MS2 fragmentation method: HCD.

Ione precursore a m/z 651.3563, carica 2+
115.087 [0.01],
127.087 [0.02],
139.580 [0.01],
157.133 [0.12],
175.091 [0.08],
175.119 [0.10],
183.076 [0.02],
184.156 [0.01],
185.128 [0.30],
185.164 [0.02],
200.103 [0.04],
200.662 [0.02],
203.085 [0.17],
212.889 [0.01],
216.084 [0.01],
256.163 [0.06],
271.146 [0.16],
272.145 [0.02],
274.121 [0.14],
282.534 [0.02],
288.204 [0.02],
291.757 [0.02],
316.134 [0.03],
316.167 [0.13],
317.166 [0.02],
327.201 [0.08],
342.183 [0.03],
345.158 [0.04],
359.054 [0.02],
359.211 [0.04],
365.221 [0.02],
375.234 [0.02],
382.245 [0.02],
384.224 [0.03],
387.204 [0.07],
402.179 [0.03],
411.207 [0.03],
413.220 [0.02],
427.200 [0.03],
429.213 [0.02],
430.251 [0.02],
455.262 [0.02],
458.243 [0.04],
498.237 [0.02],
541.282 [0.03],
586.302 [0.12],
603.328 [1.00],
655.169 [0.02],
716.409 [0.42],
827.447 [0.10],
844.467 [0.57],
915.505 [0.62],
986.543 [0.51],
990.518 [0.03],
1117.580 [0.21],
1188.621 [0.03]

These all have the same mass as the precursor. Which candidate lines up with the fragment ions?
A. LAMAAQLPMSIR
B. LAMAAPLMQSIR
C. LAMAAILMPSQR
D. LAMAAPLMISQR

The answer is A. Matches among the b and y ions: 15 for A, 12 for B, 10 for C and 10 for D.

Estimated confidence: almost certain, 99%
Annotation: 157.133 [a2]; 175.091 [int AM-CO]; 175.119 [y1]; 185.128 [b2]; 200.103 [int AQ]; 203.085 [int AM]; 274.121 [int AMA]; 288.204 [y2]; 316.134 [int PMS]; 316.167 [b3]; 342.183 [int LPM]; 345.158 [int AMAA]; 359.211 [a4]; 375.234 [y3]; 384.224 [int AAQL]; 387.204 [b4]; 402.179 [int MAAQ]; 429.213 [int LPMS]; 458.243 [b5]; 586.302 [b6]; 603.328 [y5]; 716.409 [y6]; 827.447 [y7-NH3]; 844.467 [y7]; 915.505 [y8]; 986.543 [y9]; 1117.580 [y10]; 1188.621 [y11]